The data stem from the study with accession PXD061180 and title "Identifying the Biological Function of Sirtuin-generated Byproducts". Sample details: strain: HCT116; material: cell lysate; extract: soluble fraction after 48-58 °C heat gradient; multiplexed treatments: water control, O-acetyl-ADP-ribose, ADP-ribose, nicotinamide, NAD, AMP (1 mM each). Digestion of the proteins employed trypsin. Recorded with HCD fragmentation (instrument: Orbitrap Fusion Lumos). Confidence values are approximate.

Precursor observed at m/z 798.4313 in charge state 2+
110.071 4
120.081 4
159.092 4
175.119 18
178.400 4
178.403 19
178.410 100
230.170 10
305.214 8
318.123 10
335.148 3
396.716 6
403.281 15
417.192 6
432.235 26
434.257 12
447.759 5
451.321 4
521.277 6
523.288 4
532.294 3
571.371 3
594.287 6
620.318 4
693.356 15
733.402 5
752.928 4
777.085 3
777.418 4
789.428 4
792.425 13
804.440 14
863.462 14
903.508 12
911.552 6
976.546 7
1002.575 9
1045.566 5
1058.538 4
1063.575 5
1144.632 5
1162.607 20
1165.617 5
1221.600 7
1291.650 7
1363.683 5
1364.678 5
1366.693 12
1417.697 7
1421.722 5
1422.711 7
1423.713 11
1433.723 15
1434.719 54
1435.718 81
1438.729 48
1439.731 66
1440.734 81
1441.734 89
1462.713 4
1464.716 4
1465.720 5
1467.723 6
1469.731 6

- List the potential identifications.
  1. [TMTpro]-EC[Carbamidomethyl]VVALSVVC[Carbamidomethyl]R: 99%

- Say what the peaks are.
  1162.607 → y10
175.119 → y1
693.356 → b3
863.462 → b5
804.440 → y7
792.425 → b4
434.257 → b1
903.508 → y8
318.123 → y2-NH3
1002.575 → y9
305.214 → cleaved tag
976.546 → b6
594.287 → b2
417.192 → y3-NH3
1045.566 → b7-H2O
1144.632 → b8-H2O
733.402 → y6
1063.575 → b7
789.428 → p-H2O(2+)
620.318 → y5
335.148 → y2

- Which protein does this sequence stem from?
  Lysophosphatidylcholine acyltransferase 1 (LPCAT1, Q8NF37), residues 403 to 413.